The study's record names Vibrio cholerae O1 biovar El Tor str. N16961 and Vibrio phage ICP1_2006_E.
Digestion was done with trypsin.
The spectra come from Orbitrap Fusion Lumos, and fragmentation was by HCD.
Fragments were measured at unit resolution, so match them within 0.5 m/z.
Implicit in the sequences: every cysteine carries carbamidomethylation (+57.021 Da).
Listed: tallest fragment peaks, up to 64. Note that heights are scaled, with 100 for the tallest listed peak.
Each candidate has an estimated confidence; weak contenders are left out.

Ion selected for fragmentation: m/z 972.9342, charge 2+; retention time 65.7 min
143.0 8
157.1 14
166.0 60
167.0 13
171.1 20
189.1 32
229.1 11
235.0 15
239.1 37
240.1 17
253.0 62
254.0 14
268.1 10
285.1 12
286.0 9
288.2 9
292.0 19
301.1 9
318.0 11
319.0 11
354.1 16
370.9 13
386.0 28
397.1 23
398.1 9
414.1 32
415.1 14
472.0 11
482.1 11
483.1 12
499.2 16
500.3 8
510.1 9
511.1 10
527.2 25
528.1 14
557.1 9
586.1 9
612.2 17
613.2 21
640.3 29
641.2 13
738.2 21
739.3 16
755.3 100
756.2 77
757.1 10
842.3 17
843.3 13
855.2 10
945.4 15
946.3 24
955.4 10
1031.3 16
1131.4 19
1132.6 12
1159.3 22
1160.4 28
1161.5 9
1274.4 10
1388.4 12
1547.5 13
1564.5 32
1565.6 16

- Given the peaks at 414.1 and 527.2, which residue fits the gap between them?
  The separation is 113.1, consistent with leucine or isoleucine (L/I) at residue mass 113.1.

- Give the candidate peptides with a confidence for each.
  RQEIIDSMGENNGFTSM(ox), probability 99%

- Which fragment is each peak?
  166.0,y1
235.0,y2-H2O
253.0,y2
268.1,b2-NH3
285.1,b2
354.1,y3
386.0,a3
397.1,b3-NH3
414.1,b3
483.1,y4-H2O
499.2,a4
510.1,b4-NH3
527.2,b4
612.2,a5
640.3,b5
641.2,b5 iso1
738.2,b6-NH3
755.3,b6
842.3,b7
945.4,a8
955.4,b8-H2O
1159.3,b10

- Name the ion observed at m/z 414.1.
  m/z 414.1 is labelled b3, which refers to the first 3 residues (RQE), charge 1+.